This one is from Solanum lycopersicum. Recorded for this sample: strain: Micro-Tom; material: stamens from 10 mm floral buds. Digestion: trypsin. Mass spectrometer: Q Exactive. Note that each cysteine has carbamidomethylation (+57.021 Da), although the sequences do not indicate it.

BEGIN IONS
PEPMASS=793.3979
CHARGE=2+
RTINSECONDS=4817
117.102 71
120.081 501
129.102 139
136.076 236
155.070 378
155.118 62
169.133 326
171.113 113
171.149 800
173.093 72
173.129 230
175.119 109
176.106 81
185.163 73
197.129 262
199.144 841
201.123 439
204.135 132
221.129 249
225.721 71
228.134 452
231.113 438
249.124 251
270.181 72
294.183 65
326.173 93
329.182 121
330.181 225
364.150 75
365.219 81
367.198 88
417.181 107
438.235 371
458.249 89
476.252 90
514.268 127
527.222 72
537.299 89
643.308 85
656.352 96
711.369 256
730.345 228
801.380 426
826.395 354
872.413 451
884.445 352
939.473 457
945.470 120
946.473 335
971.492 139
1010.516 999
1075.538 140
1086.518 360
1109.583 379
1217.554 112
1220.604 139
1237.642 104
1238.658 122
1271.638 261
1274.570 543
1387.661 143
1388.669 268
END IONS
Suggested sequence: VVIGMDVAASEFYGK
Certainty: secure
Error: -2.9 ppm
Share of listed intensity explained: 38%
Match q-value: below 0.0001
What each peak is:
120.081,immonium F
129.102,y1-H2O+
136.076,immonium Y
171.149,a2+
199.144,b2+
204.135,y2+
270.181,internal-VIG
329.182,internal-VAAS
364.150,internal-SEF
367.198,y3+
417.181,internal-IGMD
514.268,y4+
643.308,y5+
730.345,y6+
801.380,y7+
872.413,y8+
971.492,y9+
1086.518,y10+
1217.554,y11+
1274.570,y12+
1387.661,y13+
Apparently also in the isolation window: FTVQVALDSSVGSFK (2+, m/z 792.92): b2+ 249.124, y2+ 294.183, y4+ 438.235, b4+ 476.252, y7+ 711.369, y8+ 826.395, y10+ 1010.516, y11+ 1109.583, y12+ 1237.642